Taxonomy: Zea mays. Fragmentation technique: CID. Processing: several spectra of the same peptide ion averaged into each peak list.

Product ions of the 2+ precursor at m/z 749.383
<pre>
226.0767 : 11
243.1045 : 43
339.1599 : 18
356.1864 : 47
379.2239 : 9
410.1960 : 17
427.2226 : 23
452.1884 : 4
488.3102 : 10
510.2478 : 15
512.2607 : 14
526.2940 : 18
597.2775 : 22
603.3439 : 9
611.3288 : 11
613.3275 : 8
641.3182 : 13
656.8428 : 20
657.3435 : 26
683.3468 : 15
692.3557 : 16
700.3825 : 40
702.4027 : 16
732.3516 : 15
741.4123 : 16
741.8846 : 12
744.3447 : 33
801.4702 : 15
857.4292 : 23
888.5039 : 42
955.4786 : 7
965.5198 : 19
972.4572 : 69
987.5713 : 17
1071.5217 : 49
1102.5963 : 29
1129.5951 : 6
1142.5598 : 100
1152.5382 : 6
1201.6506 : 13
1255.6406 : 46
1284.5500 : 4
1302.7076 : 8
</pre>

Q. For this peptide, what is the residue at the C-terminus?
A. Lysine (K).

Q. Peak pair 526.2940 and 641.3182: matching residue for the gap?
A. For a gap of 115.0242, the match is aspartate (D), with residue mass 115.0269.

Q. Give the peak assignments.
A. 510.2478 (y4+) | 597.2775 (y5+ +S) | 744.3447 (y6+ +F) | 857.4292 (y7+ +I) | 972.4572 (y8+ +D) | 1071.5217 (y9+ +V) | 1142.5598 (y10+ +A) | 1255.6406 (y11+ +I) | 692.3557 (y12++ +Q) | 243.1045 (b2+ +NQ) | 356.1864 (b3+ +I) | 427.2226 (b4+ +A) | 526.2940 (b5+ +V) | 641.3182 (b6+ +D) | 683.3468 (y12-H2O++) | 226.0767 (b2-NH3+) | 339.1599 (b3-NH3+) | 410.1960 (b4-NH3+) | 613.3275 (a6+)

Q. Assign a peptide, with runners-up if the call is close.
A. NQIAVDIFSFSEK (confidence 99%)

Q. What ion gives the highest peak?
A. At m/z 1142.5598 the ion is y10+, which denotes the last 10 residues (AVDIFSFSEK), charge 1+.